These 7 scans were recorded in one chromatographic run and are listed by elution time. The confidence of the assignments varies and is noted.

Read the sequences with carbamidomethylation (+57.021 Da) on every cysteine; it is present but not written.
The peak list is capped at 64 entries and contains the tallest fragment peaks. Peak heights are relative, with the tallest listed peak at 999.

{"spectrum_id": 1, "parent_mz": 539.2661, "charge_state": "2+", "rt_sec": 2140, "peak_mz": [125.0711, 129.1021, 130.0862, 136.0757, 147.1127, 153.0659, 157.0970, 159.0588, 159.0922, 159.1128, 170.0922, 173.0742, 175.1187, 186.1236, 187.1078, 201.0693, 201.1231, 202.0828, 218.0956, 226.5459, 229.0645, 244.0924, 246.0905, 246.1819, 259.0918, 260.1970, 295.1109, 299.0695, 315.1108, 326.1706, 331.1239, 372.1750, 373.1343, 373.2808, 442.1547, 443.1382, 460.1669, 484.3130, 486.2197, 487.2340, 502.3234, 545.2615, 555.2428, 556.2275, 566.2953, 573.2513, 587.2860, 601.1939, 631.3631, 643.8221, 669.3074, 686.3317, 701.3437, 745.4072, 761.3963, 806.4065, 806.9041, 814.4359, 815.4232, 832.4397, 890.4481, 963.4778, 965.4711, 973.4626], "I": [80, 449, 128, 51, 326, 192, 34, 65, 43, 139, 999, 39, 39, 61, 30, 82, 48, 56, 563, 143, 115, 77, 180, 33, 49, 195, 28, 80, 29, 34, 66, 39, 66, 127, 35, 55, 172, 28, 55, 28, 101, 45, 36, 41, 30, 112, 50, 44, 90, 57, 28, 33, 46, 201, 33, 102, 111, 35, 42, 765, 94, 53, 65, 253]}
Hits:
#1 NMSNEELLK 0.99
Modified residues: none | Calculated monoisotopic mass: 1076.5172 Da | Share of listed intensity explained: 50%
Marked peaks: {"147.1127": "y1", "260.1970": "y2", "373.2808": "y3", "502.3234": "y4", "631.3631": "y5", "745.4072": "y6", "832.4397": "y7", "963.4778": "y8", "246.0905": "b2", "129.1021": "y1-H2O", "130.0862": "y1-NH3", "484.3130": "y4-H2O", "814.4359": "y7-H2O", "229.0645": "b2-NH3", "315.1108": "b3-H2O", "218.0956": "a2", "331.1239": "internal SNE", "372.1750": "internal EEL", "373.1343": "internal NEE", "460.1669": "internal SNEE", "486.2197": "internal NEEL"}

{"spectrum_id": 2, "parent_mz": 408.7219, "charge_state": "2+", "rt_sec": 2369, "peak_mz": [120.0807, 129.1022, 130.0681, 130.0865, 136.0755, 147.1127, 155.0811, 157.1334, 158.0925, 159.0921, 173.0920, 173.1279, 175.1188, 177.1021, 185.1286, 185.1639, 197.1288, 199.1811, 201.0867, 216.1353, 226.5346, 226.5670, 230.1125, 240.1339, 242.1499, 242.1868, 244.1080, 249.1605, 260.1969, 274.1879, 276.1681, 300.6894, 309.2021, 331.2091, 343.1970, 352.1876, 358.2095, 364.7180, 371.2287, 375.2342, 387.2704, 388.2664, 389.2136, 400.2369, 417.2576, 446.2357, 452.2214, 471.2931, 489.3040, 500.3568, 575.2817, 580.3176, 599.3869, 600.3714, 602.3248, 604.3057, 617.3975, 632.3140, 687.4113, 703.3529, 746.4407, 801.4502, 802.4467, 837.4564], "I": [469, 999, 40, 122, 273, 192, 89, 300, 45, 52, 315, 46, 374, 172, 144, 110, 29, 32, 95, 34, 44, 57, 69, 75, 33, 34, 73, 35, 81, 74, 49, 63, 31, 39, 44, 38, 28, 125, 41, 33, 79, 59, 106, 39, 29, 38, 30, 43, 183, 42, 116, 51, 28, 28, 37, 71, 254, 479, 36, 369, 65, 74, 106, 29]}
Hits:
#1 LAGWVDR 0.95
Modified residues: none | Calculated monoisotopic mass: 815.4290 Da | Share of listed intensity explained: 26%
Marked peaks: {"175.1188": "y1", "389.2136": "y3", "632.3140": "y5", "703.3529": "y6", "185.1286": "b2", "242.1499": "b3", "158.0925": "y1-NH3", "157.1334": "a2", "159.0921": "imm W"}

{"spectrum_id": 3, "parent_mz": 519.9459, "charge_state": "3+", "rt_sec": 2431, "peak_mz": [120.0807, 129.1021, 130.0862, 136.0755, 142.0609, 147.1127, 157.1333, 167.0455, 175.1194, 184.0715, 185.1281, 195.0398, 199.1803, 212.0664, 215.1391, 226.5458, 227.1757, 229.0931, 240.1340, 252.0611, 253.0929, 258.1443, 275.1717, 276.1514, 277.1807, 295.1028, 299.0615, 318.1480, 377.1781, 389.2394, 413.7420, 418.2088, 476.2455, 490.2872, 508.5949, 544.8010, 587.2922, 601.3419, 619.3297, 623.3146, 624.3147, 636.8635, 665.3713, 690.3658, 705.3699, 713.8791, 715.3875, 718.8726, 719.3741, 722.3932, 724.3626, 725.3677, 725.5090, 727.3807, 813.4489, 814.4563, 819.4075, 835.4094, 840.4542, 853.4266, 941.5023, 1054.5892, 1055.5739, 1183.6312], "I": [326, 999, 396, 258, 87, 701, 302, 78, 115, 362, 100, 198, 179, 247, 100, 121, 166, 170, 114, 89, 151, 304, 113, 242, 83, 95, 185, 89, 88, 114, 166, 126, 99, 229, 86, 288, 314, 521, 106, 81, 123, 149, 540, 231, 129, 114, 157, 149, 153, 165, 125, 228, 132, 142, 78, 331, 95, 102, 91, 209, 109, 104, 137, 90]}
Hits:
#1 NNGAIRIEAETLEK 0.99
Modified residues: none | Calculated monoisotopic mass: 1556.8158 Da | Share of listed intensity explained: 43%
Marked peaks: {"147.1127": "y1", "389.2394": "y3", "490.2872": "y4", "619.3297": "y5", "690.3658": "y6", "819.4075": "y7", "544.8010": "y9 2+", "601.3419": "y10 2+", "636.8635": "y11 2+", "665.3713": "y12 2+", "722.3932": "y13 2+", "229.0931": "b2", "129.1021": "y1-H2O", "130.0862": "y1-NH3", "258.1443": "y2-H2O", "713.8791": "y13-NH3 2+", "212.0664": "b2-NH3"}

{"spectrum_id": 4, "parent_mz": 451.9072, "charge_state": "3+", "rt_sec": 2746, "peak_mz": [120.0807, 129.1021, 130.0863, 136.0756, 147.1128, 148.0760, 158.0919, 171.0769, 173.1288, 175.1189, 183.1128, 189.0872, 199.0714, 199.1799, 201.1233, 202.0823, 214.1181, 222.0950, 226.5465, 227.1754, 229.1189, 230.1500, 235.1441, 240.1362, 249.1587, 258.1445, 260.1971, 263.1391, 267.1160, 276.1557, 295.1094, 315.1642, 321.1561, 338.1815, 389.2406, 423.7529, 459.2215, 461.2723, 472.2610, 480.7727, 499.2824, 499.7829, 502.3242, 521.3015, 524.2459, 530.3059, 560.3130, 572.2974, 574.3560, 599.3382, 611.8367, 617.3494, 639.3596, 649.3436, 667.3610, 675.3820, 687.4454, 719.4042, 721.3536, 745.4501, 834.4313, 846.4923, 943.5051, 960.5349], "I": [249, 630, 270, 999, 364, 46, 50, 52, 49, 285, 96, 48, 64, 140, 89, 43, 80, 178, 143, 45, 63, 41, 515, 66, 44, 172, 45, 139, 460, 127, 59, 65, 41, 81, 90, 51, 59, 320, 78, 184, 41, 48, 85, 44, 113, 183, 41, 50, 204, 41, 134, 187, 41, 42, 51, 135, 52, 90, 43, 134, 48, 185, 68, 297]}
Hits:
#1 MYVNTKDILEK 0.99
Modified residues: none | Calculated monoisotopic mass: 1352.7010 Da | Share of listed intensity explained: 68%
Marked peaks: {"147.1128": "y1", "276.1557": "y2", "389.2406": "y3", "502.3242": "y4", "617.3494": "y5", "745.4501": "y6", "846.4923": "y7", "423.7529": "y7 2+", "960.5349": "y8", "480.7727": "y8 2+", "530.3059": "y9 2+", "611.8367": "y10 2+", "295.1094": "b2", "129.1021": "y1-H2O", "130.0863": "y1-NH3", "258.1445": "y2-H2O", "599.3382": "y5-H2O", "943.5051": "y8-NH3", "472.2610": "y8-NH3 2+", "521.3015": "y9-H2O 2+", "267.1160": "a2", "199.1799": "internal IL-CO", "201.1233": "internal DI-CO", "214.1181": "internal VN", "227.1754": "internal IL", "229.1189": "internal DI", "230.1500": "internal TK", "235.1441": "internal YV-CO", "263.1391": "internal YV", "315.1642": "internal VNT", "459.2215": "internal NTKD", "136.0756": "imm Y"}

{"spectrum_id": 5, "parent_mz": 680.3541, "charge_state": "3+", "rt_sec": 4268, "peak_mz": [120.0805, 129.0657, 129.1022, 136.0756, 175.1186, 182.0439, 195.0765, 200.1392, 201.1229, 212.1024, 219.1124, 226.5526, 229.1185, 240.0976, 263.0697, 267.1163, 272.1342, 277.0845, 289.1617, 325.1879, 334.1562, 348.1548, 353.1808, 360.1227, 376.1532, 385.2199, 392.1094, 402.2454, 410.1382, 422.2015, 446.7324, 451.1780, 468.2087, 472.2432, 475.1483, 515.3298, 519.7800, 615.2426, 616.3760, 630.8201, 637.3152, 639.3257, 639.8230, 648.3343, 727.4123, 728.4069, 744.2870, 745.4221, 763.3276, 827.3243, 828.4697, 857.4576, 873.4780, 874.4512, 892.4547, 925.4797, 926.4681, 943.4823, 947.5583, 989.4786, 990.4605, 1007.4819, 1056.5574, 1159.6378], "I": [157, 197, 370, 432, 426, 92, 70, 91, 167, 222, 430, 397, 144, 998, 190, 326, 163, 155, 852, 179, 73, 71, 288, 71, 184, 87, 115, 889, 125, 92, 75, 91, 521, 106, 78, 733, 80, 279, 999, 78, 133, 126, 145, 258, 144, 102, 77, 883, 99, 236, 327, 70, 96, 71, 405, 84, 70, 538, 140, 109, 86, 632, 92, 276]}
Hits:
#1 YMDIGTAKPDPYQLSLVK 0.60
Marked peaks: {"947.5583": "y8", "1159.6378": "y10", "410.1382": "b3", "129.1022": "y1-H2O", "267.1163": "a2", "136.0756": "imm Y"}

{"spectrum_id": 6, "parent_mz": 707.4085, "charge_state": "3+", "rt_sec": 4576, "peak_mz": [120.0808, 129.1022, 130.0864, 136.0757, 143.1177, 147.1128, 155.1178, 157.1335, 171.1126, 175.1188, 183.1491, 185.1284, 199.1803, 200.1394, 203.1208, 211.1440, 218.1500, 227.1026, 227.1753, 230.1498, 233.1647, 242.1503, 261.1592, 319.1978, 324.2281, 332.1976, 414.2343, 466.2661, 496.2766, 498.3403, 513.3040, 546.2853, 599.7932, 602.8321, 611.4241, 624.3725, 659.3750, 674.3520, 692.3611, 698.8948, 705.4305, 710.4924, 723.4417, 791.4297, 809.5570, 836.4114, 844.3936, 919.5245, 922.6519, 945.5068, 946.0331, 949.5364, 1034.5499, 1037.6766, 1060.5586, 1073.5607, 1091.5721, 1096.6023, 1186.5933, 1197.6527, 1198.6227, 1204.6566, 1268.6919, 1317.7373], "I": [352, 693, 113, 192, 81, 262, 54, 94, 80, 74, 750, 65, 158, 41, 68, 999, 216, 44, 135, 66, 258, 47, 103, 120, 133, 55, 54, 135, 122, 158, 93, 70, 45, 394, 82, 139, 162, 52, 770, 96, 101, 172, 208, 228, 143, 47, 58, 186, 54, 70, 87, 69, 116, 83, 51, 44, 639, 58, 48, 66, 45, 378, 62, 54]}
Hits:
#1 TKGYYINDKDIVVIPILR 0.90
Modified residues: none | Calculated monoisotopic mass: 2119.2041 Da | Share of listed intensity explained: 11%
Marked peaks: {"175.1188": "y1", "498.3403": "y4", "611.4241": "y5", "710.4924": "y6", "809.5570": "y7", "922.6519": "y8", "1037.6766": "y9", "946.0331": "y16 2+", "230.1498": "b2", "599.7932": "b10 2+", "136.0757": "imm Y"}

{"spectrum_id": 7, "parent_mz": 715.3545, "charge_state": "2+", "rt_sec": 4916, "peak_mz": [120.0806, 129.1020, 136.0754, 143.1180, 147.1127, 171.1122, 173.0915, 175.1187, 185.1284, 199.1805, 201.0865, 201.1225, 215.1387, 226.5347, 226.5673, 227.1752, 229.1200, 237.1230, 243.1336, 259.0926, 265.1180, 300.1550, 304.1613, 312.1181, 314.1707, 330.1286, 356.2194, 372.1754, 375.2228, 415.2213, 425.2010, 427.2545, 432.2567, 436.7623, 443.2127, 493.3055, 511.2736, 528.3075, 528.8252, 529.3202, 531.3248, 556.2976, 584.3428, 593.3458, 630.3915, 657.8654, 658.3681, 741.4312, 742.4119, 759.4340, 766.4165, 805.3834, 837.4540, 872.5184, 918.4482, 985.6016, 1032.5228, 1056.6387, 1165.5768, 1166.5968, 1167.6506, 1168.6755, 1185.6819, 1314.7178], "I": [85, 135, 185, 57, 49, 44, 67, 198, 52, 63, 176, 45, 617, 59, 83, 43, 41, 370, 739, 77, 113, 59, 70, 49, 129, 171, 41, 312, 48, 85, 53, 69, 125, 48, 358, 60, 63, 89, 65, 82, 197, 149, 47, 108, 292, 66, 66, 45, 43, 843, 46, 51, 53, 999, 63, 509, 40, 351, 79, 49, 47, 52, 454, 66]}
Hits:
#1 TYAEQAFMILDK 0.90
Modified residues: none | Calculated monoisotopic mass: 1428.6959 Da | Share of listed intensity explained: 11%
Marked peaks: {"147.1127": "y1", "375.2228": "y3", "766.4165": "y6", "837.4540": "y7", "265.1180": "b2", "129.1020": "y1-H2O", "237.1230": "a2", "120.0806": "imm F", "136.0754": "imm Y"}

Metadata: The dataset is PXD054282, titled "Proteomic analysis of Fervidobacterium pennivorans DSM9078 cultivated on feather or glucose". Origin (species): Fervidobacterium pennivorans DSM 9078. Sample conditions: strain: DSM 9078; genome: CP003260. The proteins underwent trypsin digestion. The spectra were recorded on Orbitrap Exploris 480.